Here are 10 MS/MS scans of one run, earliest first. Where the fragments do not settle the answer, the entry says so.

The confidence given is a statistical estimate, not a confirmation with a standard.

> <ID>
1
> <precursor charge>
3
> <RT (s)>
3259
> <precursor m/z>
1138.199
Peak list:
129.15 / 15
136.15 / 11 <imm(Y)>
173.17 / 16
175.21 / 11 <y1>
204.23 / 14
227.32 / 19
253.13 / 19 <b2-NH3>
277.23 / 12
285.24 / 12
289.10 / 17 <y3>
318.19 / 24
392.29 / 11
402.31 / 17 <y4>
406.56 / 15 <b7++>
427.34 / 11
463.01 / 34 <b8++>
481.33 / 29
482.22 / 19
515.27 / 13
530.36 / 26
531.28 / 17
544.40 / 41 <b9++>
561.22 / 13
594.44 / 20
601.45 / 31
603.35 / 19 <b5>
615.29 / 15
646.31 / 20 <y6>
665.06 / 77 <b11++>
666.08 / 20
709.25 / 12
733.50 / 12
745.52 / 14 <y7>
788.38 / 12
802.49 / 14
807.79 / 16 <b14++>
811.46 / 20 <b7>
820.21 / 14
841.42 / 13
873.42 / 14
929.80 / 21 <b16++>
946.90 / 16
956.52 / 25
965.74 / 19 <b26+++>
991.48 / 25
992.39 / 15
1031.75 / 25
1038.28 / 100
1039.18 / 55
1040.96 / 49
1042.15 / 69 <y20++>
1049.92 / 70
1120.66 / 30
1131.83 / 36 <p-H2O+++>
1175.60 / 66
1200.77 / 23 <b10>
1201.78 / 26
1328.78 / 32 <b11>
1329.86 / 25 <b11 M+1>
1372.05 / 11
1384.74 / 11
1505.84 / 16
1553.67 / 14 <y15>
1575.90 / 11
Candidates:
1. LRPVHAHLYLQPGMEDGSDDMDTSVEDIGGR picked at isotope +2 (0.90)
Explained intensity: 37%; Cleavages seen: 14 of 30; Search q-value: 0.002

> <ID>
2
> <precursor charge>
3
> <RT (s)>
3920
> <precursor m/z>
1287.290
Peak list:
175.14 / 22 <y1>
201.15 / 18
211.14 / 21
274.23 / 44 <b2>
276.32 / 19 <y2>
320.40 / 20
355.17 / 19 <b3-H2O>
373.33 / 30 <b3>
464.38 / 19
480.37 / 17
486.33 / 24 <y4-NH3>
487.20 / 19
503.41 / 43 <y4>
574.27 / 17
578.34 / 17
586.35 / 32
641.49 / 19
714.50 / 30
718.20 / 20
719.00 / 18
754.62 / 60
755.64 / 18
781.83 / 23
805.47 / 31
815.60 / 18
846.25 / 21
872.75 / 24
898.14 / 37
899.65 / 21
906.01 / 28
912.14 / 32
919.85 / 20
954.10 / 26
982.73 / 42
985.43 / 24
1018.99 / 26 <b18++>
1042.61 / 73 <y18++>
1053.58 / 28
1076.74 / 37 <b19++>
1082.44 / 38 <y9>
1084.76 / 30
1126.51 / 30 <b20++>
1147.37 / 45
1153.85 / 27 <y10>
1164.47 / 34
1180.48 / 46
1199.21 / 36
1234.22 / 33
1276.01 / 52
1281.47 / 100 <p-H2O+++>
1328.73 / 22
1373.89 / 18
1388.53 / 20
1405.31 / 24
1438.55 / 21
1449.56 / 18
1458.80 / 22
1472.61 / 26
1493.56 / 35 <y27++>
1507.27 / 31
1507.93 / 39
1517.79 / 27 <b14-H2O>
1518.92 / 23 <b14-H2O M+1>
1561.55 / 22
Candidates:
1. SWVNQMESQTGEASKLPYDVTPEQ(deam)ALAHEEVKTR (0.45)
2. SWVNQMESQ(deam)TGEASKLPYDVTPEQALAHEEVKTR (0.10)
3. SWVNQMESQTGEASKLPYDVTPEQALAHEEVKTR picked at isotope +1 (0.05)

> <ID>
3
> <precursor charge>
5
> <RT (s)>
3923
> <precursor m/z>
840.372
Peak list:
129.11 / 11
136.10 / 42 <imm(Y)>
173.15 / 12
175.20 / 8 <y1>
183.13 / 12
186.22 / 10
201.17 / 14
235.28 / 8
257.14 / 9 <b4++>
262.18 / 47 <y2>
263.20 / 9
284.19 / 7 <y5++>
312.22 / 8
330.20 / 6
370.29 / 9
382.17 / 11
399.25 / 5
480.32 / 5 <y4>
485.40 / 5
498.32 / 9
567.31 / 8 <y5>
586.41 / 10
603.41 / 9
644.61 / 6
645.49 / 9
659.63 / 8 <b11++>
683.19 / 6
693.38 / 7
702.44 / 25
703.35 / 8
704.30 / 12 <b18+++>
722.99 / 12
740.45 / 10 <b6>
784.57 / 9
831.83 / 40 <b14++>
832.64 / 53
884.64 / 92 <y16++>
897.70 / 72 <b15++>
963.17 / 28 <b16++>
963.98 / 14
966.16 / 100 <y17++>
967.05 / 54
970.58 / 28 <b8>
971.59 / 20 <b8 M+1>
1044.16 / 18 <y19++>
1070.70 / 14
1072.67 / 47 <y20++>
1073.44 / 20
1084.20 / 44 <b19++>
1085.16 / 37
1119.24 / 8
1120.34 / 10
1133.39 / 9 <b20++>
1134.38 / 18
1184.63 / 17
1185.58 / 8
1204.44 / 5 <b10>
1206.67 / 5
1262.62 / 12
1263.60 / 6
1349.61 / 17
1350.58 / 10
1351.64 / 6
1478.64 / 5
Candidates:
1. INQRLDMVPHLETDMMQGGVYGSGGERYDSYESCDSR picked at isotope +2 (0.90)

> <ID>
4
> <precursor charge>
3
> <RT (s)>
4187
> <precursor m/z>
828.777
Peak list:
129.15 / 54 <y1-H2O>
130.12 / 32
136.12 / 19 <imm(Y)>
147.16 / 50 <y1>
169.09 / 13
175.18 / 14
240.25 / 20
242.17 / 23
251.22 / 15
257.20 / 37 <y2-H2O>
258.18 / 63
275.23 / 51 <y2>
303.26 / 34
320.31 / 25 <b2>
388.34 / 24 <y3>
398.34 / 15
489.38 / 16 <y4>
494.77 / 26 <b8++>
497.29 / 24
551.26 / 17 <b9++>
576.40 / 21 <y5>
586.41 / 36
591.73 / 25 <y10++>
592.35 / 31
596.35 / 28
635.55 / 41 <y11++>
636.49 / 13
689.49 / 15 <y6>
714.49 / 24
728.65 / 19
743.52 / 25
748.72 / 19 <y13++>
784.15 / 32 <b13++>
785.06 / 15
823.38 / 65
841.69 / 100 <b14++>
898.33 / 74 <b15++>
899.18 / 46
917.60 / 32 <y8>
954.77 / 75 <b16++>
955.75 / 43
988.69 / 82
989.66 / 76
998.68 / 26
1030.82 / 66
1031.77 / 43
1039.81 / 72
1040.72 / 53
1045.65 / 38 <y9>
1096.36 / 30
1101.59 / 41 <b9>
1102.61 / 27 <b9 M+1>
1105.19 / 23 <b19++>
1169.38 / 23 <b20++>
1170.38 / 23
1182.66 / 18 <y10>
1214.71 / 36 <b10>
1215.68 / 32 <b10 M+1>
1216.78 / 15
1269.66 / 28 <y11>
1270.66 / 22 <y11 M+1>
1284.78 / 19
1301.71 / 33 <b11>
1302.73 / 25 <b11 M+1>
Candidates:
1. YRPQTLNDLISHQDILSTIQK picked at isotope +1 (0.65)
2. YRPQ(deam)TLNDLISHQDILSTIQK (0.05)

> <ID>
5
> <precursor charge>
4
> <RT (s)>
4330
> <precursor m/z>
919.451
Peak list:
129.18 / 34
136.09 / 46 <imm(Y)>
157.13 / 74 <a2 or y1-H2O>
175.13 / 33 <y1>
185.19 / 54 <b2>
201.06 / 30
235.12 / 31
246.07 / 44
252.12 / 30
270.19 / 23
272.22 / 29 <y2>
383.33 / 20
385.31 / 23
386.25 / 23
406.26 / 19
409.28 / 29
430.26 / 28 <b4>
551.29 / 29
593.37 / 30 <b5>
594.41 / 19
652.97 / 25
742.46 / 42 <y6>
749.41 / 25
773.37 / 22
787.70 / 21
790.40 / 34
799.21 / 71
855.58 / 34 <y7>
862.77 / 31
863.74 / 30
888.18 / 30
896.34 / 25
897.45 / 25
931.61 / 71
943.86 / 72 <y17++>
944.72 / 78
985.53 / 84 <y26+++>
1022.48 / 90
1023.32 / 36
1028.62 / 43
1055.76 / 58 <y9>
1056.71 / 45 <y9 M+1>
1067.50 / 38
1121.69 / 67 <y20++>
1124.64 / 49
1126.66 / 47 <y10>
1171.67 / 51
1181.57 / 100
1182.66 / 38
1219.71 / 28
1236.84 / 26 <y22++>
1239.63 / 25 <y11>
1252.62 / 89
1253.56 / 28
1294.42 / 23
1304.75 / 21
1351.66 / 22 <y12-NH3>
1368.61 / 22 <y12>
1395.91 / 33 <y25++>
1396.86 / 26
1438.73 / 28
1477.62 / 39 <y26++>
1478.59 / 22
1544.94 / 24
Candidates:
1. AIMNYQYGFNMVMSHPHAVNEIALSLNNKNPR picked at isotope +1 (0.50)
2. AIMNYQYGFNMVMSHPHAVN(deam)EIALSLNNKNPR (0.25)
The extra dalton could be deamidation or an isotope peak.

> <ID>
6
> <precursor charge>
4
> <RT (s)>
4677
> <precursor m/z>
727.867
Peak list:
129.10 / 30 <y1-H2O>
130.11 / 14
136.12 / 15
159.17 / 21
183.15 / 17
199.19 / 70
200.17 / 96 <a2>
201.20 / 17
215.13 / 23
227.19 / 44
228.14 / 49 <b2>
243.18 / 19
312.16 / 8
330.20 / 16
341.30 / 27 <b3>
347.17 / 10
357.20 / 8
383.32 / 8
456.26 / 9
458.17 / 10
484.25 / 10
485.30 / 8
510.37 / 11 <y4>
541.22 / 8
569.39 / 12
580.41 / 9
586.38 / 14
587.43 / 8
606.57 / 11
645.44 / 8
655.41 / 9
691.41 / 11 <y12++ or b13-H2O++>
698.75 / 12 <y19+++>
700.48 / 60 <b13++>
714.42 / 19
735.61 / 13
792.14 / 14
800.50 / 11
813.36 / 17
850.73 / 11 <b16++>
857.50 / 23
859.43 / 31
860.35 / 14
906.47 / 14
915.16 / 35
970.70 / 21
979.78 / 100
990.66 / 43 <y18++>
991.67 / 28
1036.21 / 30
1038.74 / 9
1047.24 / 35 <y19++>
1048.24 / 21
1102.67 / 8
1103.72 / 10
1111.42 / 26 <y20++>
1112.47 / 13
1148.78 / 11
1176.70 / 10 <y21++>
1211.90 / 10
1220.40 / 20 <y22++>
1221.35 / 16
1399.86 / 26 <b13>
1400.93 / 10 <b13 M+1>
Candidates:
1. NLIESMQINGSVLKN(deam)GSLTNHFSFEK (0.50)
2. NLIESMQIN(deam)GSVLKNGSLTNHFSFEK (0.20)
3. NLIESMQINGSVLKNGSLTN(deam)HFSFEK (0.05)
The doubt is over which residue is modified.

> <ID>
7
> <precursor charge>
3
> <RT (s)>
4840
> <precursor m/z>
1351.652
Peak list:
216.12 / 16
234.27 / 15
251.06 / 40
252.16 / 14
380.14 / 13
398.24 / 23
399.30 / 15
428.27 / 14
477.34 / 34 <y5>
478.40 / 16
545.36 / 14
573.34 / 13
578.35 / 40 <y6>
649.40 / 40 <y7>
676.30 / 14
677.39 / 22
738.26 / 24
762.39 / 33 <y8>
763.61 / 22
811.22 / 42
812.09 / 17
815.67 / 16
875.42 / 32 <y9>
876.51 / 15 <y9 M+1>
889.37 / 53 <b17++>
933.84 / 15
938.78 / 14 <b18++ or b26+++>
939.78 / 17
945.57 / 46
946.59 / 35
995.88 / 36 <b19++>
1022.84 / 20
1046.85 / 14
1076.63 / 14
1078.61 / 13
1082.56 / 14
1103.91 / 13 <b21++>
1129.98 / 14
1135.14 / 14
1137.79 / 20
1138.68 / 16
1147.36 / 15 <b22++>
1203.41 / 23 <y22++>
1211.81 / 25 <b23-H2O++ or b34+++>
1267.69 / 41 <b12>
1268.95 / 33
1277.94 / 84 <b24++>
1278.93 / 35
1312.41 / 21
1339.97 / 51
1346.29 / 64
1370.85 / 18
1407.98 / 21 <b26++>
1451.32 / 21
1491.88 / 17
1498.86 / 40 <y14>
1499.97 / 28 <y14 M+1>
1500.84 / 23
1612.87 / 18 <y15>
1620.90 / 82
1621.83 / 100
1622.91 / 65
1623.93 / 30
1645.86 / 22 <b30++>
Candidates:
1. SNTTSKPSHLVDAHTAEVNCLSFNPYSEFILATGSADK picked at isotope +1 (0.80)

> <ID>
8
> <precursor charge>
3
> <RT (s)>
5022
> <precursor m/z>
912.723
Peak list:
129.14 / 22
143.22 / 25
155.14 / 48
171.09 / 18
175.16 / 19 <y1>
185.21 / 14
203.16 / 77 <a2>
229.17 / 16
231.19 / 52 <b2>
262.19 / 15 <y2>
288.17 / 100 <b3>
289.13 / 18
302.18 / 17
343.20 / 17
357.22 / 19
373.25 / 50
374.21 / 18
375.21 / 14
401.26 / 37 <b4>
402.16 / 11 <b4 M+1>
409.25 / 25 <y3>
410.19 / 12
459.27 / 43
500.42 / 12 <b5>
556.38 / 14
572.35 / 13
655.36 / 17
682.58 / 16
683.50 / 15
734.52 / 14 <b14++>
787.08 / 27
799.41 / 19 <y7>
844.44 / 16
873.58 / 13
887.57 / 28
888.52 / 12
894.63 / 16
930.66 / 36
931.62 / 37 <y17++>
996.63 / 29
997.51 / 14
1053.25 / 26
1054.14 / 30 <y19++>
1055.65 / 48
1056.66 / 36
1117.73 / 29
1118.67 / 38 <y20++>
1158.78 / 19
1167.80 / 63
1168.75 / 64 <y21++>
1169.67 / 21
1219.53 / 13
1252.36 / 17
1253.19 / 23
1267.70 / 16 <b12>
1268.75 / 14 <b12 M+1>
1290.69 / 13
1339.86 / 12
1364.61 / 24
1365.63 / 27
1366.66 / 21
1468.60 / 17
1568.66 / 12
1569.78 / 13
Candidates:
1. VMGIVEN[+0.9840]MSGFTCPHCTECTSVFSR (0.65)

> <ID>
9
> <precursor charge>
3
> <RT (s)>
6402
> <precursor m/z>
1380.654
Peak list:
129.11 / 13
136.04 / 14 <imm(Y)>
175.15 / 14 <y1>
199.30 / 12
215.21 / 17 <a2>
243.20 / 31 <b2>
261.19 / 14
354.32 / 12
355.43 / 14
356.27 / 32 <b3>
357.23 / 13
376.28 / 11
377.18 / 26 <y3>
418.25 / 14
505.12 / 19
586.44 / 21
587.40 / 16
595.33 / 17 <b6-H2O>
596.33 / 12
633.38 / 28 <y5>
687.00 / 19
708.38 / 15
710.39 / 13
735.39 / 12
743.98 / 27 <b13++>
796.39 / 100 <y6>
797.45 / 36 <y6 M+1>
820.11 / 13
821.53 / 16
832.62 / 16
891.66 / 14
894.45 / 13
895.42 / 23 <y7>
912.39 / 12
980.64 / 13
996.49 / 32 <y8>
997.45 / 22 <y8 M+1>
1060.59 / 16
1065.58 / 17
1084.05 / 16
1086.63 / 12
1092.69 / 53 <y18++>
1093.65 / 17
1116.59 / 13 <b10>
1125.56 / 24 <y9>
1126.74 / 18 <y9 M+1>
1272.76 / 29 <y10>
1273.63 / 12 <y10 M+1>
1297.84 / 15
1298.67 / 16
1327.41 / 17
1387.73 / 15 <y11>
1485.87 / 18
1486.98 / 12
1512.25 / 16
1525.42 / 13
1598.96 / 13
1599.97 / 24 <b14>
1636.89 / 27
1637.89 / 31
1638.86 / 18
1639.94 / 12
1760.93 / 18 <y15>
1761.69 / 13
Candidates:
1. IELLGSYDPQKQ[+0.9840]LIIEDPYYGNDSDFETVYQQCVR (0.25)
2. IELLGSYDPQ[+0.9840]KQLIIEDPYYGNDSDFETVYQQCVR (0.25)
3. IELLGSYDPQKQLIIEDPYYGNDSDFETVYQQCVR picked at isotope +1 (0.20)
4. IELLGSYDPQKQLIIEDPYYGN[+0.9840]DSDFETVYQQCVR (0.15)

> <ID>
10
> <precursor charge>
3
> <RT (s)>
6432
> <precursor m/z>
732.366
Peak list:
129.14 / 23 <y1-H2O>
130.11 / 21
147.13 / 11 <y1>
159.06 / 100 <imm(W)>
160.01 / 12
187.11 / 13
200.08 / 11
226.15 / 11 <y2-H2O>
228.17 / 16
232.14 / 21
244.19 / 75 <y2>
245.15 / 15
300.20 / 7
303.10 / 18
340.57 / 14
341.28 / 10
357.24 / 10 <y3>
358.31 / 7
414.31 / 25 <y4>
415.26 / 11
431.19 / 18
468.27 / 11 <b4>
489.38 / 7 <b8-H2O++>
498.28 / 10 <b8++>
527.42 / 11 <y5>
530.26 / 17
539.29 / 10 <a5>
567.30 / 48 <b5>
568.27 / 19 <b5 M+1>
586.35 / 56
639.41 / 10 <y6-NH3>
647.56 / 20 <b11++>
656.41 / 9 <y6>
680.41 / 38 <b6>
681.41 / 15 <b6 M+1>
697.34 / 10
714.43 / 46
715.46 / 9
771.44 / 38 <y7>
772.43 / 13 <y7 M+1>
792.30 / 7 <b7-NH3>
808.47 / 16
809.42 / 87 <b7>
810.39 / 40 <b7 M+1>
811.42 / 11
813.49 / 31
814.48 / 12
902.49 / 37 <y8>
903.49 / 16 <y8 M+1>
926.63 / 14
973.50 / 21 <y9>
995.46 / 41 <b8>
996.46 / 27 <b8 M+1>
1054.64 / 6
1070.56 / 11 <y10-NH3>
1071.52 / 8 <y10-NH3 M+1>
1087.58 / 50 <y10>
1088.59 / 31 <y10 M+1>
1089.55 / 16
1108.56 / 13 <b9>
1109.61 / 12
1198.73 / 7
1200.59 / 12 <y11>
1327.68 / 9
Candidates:
1. HTDNVIQ(deam)WLNAMDEIGLPK (0.90)
2. HTDN(deam)VIQWLNAMDEIGLPK (0.05)
The doubt is over which residue is modified.
Explained intensity: 66%; Cleavages seen: 15 of 18; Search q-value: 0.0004

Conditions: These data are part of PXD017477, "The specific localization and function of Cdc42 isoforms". This sample is of Homo sapiens origin. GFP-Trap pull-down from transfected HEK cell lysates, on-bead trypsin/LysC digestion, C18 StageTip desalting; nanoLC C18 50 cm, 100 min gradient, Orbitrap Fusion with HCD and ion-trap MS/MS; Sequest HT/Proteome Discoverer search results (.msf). Digestion: trypsin. Mass spectrometer Orbitrap Fusion, fragmentation HCD. MS2 resolution: low (0.5 m/z tolerance).